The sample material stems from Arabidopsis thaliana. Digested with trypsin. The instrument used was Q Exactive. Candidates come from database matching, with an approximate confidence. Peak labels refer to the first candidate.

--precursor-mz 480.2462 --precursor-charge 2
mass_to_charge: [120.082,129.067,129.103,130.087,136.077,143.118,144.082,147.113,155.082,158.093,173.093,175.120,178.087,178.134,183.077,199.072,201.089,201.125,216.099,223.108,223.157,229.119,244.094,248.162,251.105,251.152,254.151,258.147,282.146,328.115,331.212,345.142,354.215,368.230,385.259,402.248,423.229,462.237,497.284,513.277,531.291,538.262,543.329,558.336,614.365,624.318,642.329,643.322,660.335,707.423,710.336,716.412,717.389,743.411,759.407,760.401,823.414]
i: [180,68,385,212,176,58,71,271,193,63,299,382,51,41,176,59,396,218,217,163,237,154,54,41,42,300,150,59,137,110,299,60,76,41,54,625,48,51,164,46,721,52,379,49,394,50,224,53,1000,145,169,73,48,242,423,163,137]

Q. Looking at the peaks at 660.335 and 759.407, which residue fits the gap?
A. Between the peaks lies a gap of 99.072, matching valine (V), for which the residue mass is 99.068.

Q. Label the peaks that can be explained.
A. y1+ +R = 175.120, y3+ +GV = 331.212, y4+ +A = 402.248, y5+ +E = 531.291, y6+ +E = 660.335, y7+ +V = 759.407, b2+ +EA = 201.089, y1-NH3+ = 158.093, y5-H2O+ = 513.277, y6-H2O+ = 642.329, b2-H2O+ = 183.077, b3-H2O+ = 282.146, a2+ = 173.093, int AG = 129.067, int VE-CO = 201.125, int VE = 229.119

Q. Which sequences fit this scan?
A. EAVEEAGVR
Match confidence: high, 99%
Also possible: -

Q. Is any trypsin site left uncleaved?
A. Zero.

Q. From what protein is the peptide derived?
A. Nudix hydrolase 16, mitochondrial (NUDT16, Q9LHK1), residues 78 to 86 (shared; other genes: 1).

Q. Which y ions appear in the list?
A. y1, y3, y4, y5, y6 and y7.